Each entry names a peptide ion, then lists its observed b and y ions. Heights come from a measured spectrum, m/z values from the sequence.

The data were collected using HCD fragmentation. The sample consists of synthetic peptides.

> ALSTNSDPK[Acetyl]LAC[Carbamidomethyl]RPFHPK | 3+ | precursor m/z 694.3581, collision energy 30
m/z: 147.11 Int.: 90 = y1
m/z: 185.13 Int.: 420 = b2
m/z: 244.17 Int.: 290 = y2
m/z: 272.16 Int.: 110 = b3
m/z: 381.22 Int.: 20 = y3
m/z: 391.23 Int.: 20 = y6++
m/z: 506.76 Int.: 20 = y8++
m/z: 696.88 Int.: 999 = y11++
m/z: 754.40 Int.: 140 = y12++
m/z: 797.91 Int.: 290 = y13++
m/z: 854.93 Int.: 360 = y14++
m/z: 905.46 Int.: 230 = y15++
m/z: 941.48 Int.: 50 = y7
m/z: 948.97 Int.: 589 = y16++
m/z: 1012.51 Int.: 70 = y8
m/z: 1125.60 Int.: 40 = y9
m/z: 1392.76 Int.: 30 = y11

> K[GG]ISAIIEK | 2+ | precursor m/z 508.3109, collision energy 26
m/z: 147.11 Int.: 120 = y1
m/z: 276.16 Int.: 160 = y2
m/z: 356.23 Int.: 220 = b2
m/z: 389.24 Int.: 140 = y3
m/z: 443.26 Int.: 50 = b3
m/z: 502.32 Int.: 50 = y4
m/z: 514.30 Int.: 60 = b4
m/z: 573.36 Int.: 70 = y5
m/z: 627.38 Int.: 140 = b5
m/z: 660.39 Int.: 999 = y6
m/z: 740.47 Int.: 130 = b6
m/z: 773.48 Int.: 170 = y7
m/z: 869.51 Int.: 90 = b7

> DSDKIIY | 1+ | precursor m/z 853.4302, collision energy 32
m/z: 203.07 Int.: 40 = b2
m/z: 295.17 Int.: 20 = y2
m/z: 318.09 Int.: 70 = b3
m/z: 446.19 Int.: 370 = b4
m/z: 536.34 Int.: 20 = y4
m/z: 559.27 Int.: 999 = b5
m/z: 672.36 Int.: 270 = b6

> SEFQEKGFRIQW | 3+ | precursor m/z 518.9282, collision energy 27
m/z: 205.10 Int.: 50 = y1
m/z: 217.08 Int.: 210 = b2
m/z: 467.77 Int.: 10 = y7++
m/z: 532.29 Int.: 30 = y8++
m/z: 555.27 Int.: 10 = b9++
m/z: 596.32 Int.: 60 = y9++
m/z: 602.34 Int.: 20 = y4
m/z: 611.81 Int.: 10 = b10++
m/z: 669.85 Int.: 999 = y10++
m/z: 675.84 Int.: 100 = b11++
m/z: 734.37 Int.: 110 = y11++
m/z: 749.41 Int.: 10 = y5
m/z: 806.43 Int.: 70 = y6
m/z: 934.53 Int.: 20 = y7
m/z: 1063.57 Int.: 30 = y8

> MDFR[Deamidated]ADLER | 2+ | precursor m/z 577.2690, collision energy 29
m/z: 175.12 Int.: 90 = y1
m/z: 247.07 Int.: 380 = b2
m/z: 394.14 Int.: 80 = b3
m/z: 417.25 Int.: 90 = y3
m/z: 454.24 Int.: 100 = y7++
m/z: 532.27 Int.: 220 = y4
m/z: 603.31 Int.: 999 = y5
m/z: 760.39 Int.: 110 = y6
m/z: 907.46 Int.: 100 = y7

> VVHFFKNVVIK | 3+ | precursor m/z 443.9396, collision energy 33
m/z: 147.11 Int.: 999 = y1
m/z: 199.14 Int.: 250 = b2
m/z: 260.20 Int.: 759 = y2
m/z: 336.20 Int.: 639 = b3
m/z: 350.74 Int.: 20 = y6++
m/z: 359.27 Int.: 340 = y3
m/z: 379.72 Int.: 20 = b6++
m/z: 436.74 Int.: 210 = b7++
m/z: 458.33 Int.: 230 = y4
m/z: 483.27 Int.: 240 = b4
m/z: 486.28 Int.: 130 = b8++
m/z: 497.81 Int.: 140 = y8++
m/z: 535.81 Int.: 10 = b9++
m/z: 566.34 Int.: 470 = y9++
m/z: 572.38 Int.: 280 = y5
m/z: 615.87 Int.: 110 = y10++
m/z: 630.34 Int.: 130 = b5
m/z: 700.47 Int.: 150 = y6
m/z: 758.43 Int.: 60 = b6
m/z: 847.54 Int.: 230 = y7
m/z: 872.48 Int.: 200 = b7
m/z: 971.55 Int.: 70 = b8
m/z: 994.61 Int.: 240 = y8

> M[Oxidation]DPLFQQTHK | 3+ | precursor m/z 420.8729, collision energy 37
m/z: 147.11 Int.: 473 = y1
m/z: 193.11 Int.: 70 = y3++
m/z: 263.07 Int.: 526 = b2
m/z: 284.17 Int.: 999 = y2
m/z: 321.17 Int.: 18 = y5++
m/z: 360.12 Int.: 579 = b3
m/z: 385.22 Int.: 579 = y3
m/z: 394.71 Int.: 158 = y6++
m/z: 451.25 Int.: 53 = y7++
m/z: 473.21 Int.: 175 = b4
m/z: 499.77 Int.: 53 = y8++
m/z: 513.28 Int.: 245 = y4
m/z: 557.29 Int.: 105 = y9++
m/z: 620.27 Int.: 70 = b5
m/z: 641.34 Int.: 193 = y5
m/z: 788.40 Int.: 473 = y6
m/z: 901.49 Int.: 158 = y7

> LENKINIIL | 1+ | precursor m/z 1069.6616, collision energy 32
m/z: 357.18 Int.: 280 = b3
m/z: 485.27 Int.: 519 = b4
m/z: 598.36 Int.: 999 = b5
m/z: 712.40 Int.: 679 = b6
m/z: 825.48 Int.: 559 = b7
m/z: 938.57 Int.: 140 = b8

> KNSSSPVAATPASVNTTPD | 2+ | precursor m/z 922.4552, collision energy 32
m/z: 231.10 Int.: 999 = y2
m/z: 243.15 Int.: 20 = b2
m/z: 330.18 Int.: 20 = b3
m/z: 332.15 Int.: 100 = y3
m/z: 417.21 Int.: 20 = b4
m/z: 421.72 Int.: 10 = b9++
m/z: 472.25 Int.: 20 = b10++
m/z: 504.24 Int.: 60 = b5
m/z: 556.29 Int.: 10 = b12++
m/z: 599.81 Int.: 10 = b13++
m/z: 700.36 Int.: 80 = b7
m/z: 756.89 Int.: 10 = b16++
m/z: 771.40 Int.: 50 = b8
m/z: 807.41 Int.: 10 = b17++
m/z: 842.44 Int.: 100 = b9
m/z: 901.43 Int.: 30 = y9
m/z: 943.48 Int.: 180 = b10
m/z: 1111.57 Int.: 30 = b12
m/z: 1198.61 Int.: 20 = b13
m/z: 1297.67 Int.: 30 = b14

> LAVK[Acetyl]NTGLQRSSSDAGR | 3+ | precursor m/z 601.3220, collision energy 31
m/z: 175.12 Int.: 20 = y1
m/z: 185.13 Int.: 250 = b2
m/z: 284.20 Int.: 40 = b3
m/z: 303.18 Int.: 160 = y3
m/z: 418.20 Int.: 30 = y4
m/z: 454.30 Int.: 20 = b4
m/z: 482.23 Int.: 30 = y9++
m/z: 538.78 Int.: 20 = y10++
m/z: 567.29 Int.: 150 = y11++
m/z: 617.81 Int.: 210 = y12++
m/z: 674.83 Int.: 899 = y13++
m/z: 679.30 Int.: 20 = y7
m/z: 759.88 Int.: 999 = y14++
m/z: 809.42 Int.: 809 = y15++
m/z: 844.94 Int.: 310 = y16++

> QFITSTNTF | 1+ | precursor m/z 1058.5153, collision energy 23
m/z: 267.13 Int.: 30 = y2
m/z: 276.13 Int.: 200 = b2
m/z: 381.18 Int.: 110 = y3
m/z: 389.22 Int.: 350 = b3
m/z: 482.22 Int.: 140 = y4
m/z: 490.27 Int.: 589 = b4
m/z: 569.26 Int.: 260 = y5
m/z: 577.30 Int.: 290 = b5
m/z: 670.30 Int.: 999 = y6
m/z: 678.35 Int.: 290 = b6
m/z: 783.39 Int.: 440 = y7
m/z: 792.39 Int.: 420 = b7
m/z: 893.44 Int.: 729 = b8
m/z: 930.46 Int.: 30 = y8